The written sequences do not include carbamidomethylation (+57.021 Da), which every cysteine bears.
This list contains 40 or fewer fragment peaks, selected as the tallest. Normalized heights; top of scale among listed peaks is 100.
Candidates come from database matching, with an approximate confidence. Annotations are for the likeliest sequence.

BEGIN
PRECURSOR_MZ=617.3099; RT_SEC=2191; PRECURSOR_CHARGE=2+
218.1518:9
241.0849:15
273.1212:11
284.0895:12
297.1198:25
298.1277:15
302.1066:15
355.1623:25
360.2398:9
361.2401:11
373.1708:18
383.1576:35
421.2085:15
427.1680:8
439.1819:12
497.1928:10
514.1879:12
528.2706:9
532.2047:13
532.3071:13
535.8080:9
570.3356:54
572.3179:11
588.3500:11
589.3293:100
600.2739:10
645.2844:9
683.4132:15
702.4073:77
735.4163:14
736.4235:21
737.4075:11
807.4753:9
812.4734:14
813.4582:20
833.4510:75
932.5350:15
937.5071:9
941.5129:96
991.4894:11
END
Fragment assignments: y2 = 218.1518, y5 = 532.3071, y6 = 589.3293, y7 = 702.4073, y8 = 833.4510, y9 = 932.5350, b5 = 532.2047, b6 = 645.2844, b3-H2O = 284.0895, b4-H2O = 383.1576, b5-H2O = 514.1879
Rank 1: EGDVMIGSQVAK
Posterior probability: 99%
Other candidates: none
Elemental formula: C51H88N14O19S
Share of listed intensity explained: 42%
Backbone bonds with an ion: 6 of 11
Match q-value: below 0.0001
Observed mass: 1232.605 Da
Order taken from the database: E1-D3, S8-V10, A11-K12

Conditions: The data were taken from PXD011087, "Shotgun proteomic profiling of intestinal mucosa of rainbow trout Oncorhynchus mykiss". The sample was sourced from Oncorhynchus mykiss. Experimental condition: material: posterior intestinal mucosa; treatment: mock exposure (sterile tryptic soya broth); time: 3 days post exposure; extract: FASP tryptic digest. Digestion: trypsin. MS used: TripleTOF 5600.